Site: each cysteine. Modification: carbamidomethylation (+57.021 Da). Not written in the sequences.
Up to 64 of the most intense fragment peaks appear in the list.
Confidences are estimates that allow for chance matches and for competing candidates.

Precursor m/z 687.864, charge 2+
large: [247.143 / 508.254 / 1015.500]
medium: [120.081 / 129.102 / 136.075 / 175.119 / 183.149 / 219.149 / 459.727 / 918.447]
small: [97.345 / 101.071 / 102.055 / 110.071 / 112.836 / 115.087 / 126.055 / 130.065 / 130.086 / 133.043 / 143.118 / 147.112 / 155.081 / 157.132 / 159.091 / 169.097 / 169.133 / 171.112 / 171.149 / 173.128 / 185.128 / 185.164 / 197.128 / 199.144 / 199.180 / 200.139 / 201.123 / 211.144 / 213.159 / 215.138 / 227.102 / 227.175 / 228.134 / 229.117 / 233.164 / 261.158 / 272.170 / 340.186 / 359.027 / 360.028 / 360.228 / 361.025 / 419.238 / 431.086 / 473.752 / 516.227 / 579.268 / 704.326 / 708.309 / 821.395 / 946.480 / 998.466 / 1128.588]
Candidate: VFLPPLECPFR
Certainty: firm, 99%
Other candidates: -
Monoisotopic mass: 1373.7166 Da; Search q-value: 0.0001; Stretches of unproven order: V1-F2, P9-F10
Peak identities: Imm-E 102.055; Imm-F 120.081; Imm-C(cam) 133.043; y1 175.119; internal LP-CO 183.149; internal LP 211.144; a2 219.149; internal FL-CO 233.164; b2 247.143; internal FL 261.158; internal PLE 340.186; b3 360.228; y3 419.238; y7^2 459.727; y8^2 508.254; y4 579.268; y5 708.309; y6 821.395; y7 918.447; y8-NH3 998.466; y8 1015.500; y9 1128.588

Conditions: The sample is from Moorella thermoacetica ATCC 39073. The study asks how sporulation temperature affects the structure and protein composition of Moorella thermoacetica spores. Spores were produced at the optimal (55 °C) or low-limit (45 °C) temperature, and total spore protein extracts were compared by label-free shotgun proteomics on three biological replicates per temperature. Conditions of this sample: strain: ATCC 39073; material: spores; treatment: sporulation at 55 °C; medium: meat liver agar; extract: total spore protein extract. Digestion: trypsin. MS2 spectra: HCD, acquired on Exactive Plus.